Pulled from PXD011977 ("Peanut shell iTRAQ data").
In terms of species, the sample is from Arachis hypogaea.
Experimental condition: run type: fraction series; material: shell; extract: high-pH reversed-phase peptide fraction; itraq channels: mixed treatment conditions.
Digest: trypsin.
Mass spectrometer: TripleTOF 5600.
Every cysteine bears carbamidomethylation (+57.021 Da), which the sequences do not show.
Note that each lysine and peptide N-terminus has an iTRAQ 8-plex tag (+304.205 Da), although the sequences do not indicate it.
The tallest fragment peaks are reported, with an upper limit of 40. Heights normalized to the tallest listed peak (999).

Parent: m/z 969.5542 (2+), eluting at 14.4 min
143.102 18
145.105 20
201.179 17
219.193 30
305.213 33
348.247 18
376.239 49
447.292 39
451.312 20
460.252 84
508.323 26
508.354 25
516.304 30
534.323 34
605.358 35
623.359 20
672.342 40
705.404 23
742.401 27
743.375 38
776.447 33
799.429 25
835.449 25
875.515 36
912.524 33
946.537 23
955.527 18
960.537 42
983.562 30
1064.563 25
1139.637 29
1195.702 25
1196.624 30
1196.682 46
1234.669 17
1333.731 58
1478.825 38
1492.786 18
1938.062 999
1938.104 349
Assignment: AASAHGLALVAPDTSPR (confident, 99%)
Mods: only the fixed ones | Elemental formula: C77[13C]7H140N25[15N]O26 | Calculated monoisotopic mass: 1937.0637 Da | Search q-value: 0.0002 | Observed mass: 1937.094 Da | Residues the ladder does not order: A1-A2, L9-V10, P12-D13, T14-R17
Peak assignments: y4 = 460.252 | y13 = 1333.731 | y12 = 1196.682 | prec-18(2+) = 960.537 | y6 = 672.342 | b2 = 447.292 | b13 = 1478.825 | y7 = 743.375 | b4 = 605.358 | b3 = 534.323 | b7 = 912.524 | tag ion = 305.213 | b3-18 = 516.304 | b8 = 983.562 | y11 = 1139.637 | b5 = 742.401 | b10 = 1195.702 | b6 = 799.429 | y9 = 955.527